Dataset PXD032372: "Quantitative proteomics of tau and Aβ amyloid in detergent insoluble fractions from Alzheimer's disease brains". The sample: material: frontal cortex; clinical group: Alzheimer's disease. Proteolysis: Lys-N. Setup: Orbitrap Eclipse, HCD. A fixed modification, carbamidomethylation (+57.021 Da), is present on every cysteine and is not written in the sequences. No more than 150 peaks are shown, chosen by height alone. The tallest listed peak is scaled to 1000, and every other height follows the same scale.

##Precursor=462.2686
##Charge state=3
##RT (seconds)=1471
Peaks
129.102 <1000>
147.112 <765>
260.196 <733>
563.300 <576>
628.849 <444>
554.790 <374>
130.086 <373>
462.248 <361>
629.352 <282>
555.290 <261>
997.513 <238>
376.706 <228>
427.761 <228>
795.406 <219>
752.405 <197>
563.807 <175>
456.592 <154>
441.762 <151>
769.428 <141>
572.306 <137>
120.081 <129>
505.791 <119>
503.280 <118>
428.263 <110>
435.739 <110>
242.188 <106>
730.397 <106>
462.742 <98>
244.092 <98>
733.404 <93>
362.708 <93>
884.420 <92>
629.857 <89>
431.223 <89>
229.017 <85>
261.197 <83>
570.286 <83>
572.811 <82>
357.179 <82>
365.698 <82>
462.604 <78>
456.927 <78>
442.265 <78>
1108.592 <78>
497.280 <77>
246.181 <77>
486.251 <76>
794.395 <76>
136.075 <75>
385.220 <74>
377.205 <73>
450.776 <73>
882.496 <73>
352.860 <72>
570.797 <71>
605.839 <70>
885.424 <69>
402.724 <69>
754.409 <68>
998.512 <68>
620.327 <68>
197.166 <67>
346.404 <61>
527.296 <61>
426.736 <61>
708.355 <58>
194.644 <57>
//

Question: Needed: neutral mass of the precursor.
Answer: Using (m/z − 1.00728) × 3, the mass is 1383.784 Da.

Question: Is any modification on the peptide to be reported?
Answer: No, there is none to report.

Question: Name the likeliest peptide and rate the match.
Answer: KIREQNLQDIK - 0.99

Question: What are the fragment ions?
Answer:
y1 147.112
y2 260.196
y4 503.280
y6 730.397
y9++ 572.306
y10++ 628.849
b2 242.188
b6 769.428
b6++ 385.220
b7 882.496
b7++ 441.762
b8++ 505.791
b9++ 563.300
y1-H2O 129.102
y1-NH3 130.086
y4-NH3 486.251
y10-NH3++ 620.327
b6-NH3 752.405
b6-NH3++ 376.706
b8-NH3++ 497.280
b9-NH3++ 554.790
parent-NH3+++ 456.592
int(QD) 244.092
y2 iso1 261.197
b6-NH3++ iso1 377.205
b7++ iso1 442.265
parent-NH3+++ iso1 456.927
b9-NH3++ iso1 555.290
b9++ iso1 563.807
y9++ iso1 572.811
y10++ iso1 629.352
y10++ iso2 629.857

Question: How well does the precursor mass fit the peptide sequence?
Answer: The m/z should be 462.2684 in theory, so the error is +0.4 ppm.

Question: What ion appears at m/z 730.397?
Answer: The peak at m/z 730.397 is assigned to y6, which represents the last 6 residues (NLQDIK), charge 1+.